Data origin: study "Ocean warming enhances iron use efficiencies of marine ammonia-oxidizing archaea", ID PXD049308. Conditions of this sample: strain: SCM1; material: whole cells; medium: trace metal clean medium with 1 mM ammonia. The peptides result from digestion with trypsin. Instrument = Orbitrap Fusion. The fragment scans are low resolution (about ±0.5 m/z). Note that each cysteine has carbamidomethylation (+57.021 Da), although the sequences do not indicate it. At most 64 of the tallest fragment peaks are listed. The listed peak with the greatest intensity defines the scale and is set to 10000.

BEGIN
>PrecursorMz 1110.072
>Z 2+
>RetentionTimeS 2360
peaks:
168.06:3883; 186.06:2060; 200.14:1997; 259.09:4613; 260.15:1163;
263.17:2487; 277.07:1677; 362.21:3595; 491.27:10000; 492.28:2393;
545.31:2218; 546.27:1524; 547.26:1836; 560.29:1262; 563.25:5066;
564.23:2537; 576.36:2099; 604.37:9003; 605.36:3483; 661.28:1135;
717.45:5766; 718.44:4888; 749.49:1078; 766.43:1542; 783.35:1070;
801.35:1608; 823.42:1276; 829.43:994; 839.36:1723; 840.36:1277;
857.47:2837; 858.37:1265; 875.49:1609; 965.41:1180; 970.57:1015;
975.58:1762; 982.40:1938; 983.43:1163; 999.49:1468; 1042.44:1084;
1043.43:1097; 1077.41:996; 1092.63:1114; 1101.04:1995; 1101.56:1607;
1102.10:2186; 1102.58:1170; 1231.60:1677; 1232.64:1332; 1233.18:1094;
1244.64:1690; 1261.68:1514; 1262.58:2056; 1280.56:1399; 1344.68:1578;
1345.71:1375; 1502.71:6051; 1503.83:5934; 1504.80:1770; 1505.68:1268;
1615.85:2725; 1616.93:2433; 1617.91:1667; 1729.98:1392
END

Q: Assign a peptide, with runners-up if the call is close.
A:
* (pyro)-QLHEIIGTLQQEQGTADNIK, probability 99%

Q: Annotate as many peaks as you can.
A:
b3+ 362.21
b4+ 491.27
b4+ isotope 492.28
y5+ 560.29
a5+ 576.36
b5+ 604.37
b5+ isotope 605.36
y6+ 661.28
b6+ 717.45
y7+ 718.44
y8-NH3+ 829.43
b8-H2O+ 857.47
b8-H2O+ isotope 858.37
b8+ 875.49
b9-H2O+ 970.57
y9+ 975.58
precursor-H2O++ 1101.04
y11+ 1231.60
y11+ isotope 1232.64
b11+ 1244.64
y12+ 1344.68
y12+ isotope 1345.71
y14+ 1502.71
y14+ isotope 1503.83
y15+ 1615.85
y15+ isotope 1616.93